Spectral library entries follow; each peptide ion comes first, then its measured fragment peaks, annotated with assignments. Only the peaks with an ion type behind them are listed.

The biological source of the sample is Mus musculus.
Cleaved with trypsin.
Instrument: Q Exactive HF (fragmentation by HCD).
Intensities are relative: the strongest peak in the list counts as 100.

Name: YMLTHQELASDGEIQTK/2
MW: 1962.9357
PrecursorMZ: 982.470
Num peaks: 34
129.102 100 y1-18
130.086 37 y1-17
136.075 50 immonium Y
147.112 73 y1
215.138 13 LT internal
230.112 15 QT internal
239.113 34 TH internal
248.159 78 y2
266.124 57 HQ internal
267.114 71 a2
295.110 69 b2
358.208 45 y3-18
359.193 58 y3-17
376.218 63 y3
489.298 49 y4
646.299 26 b5
675.362 62 y6
728.355 35 y13(2+)
774.356 42 b6
778.877 13 y14(2+)
877.418 42 y8
903.394 44 b7
948.457 48 y9
973.453 14 precursor-18(2+)
1016.477 44 b8
1061.538 46 y10
1087.519 43 b9
1172.559 26 y11-18
1190.595 46 y11
1301.596 26 y12-17
1318.636 42 y12
1455.688 30 y13
1475.636 65 b13
1588.716 13 b14
Confidence: secure

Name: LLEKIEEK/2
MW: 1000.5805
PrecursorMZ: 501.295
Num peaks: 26
129.102 93 y1-18
130.086 29 y1-17
147.112 34 y1
199.180 100 a2
215.138 22 LE-28 internal
227.175 30 b2
243.132 22 LE internal
258.144 39 y2-18
276.154 25 y2
353.218 8 LEK-18 internal
356.218 5 b3
371.229 18 LEK internal
372.174 6 IEE internal
379.206 8 y6-18(2+)
387.185 28 y3-18
405.196 18 y3
444.754 17 y7(2+)
518.280 30 y4
579.386 5 b5-18
597.399 4 b5
628.363 5 y5-18
646.374 31 y5
726.438 5 b6
757.406 19 y6-18
775.416 64 y6
888.501 28 y7
Confidence: secure

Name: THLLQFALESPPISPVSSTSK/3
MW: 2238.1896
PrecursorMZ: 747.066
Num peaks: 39
120.080 52 immonium F
129.102 49 y1-18
130.086 11 y1-17
147.112 38 y1
157.096 29 SP-28 internal
159.091 13 y3-18(2+)
169.133 10 PV-28 internal
183.148 22 PI-28 internal
185.091 19 SP internal
197.126 11 PV internal
199.179 23 LL-28 internal
211.142 16 PI internal
227.174 88 LL internal
239.113 31 b2
242.148 19 LQ internal
243.132 16 LE internal
298.174 12 PIS internal
352.196 40 b3
395.227 11 SPPI internal
406.223 15 b7(2+)
465.276 19 b4
501.774 19 y10(2+)
509.254 13 y5
550.300 100 y11(2+)
593.339 37 b5
705.374 52 y7
740.405 41 b6
792.408 54 y8
793.424 23 b7-18
811.442 76 b7
905.490 19 y9
924.521 27 b8
1002.540 88 y10
1053.561 13 b9
1081.589 15 y11-18
1099.594 61 y11
1122.581 11 b10-18
1140.592 14 b10
1186.625 19 y12
Confidence: secure

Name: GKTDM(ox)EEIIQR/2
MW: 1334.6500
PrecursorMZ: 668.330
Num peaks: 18
129.113 7 immonium R
158.091 14 y1-17
169.096 13 b2-17
175.119 100 y1
186.123 60 b2
287.169 13 b3
303.175 17 y2
402.193 12 b4
416.260 21 y3
529.341 17 y4
636.324 15 precursor-64(2+)
658.391 18 y5
787.425 22 y6
870.466 29 y7-64
934.456 6 y7
985.492 25 y8-64
1049.475 14 y8
1150.529 28 y9
Confidence: secure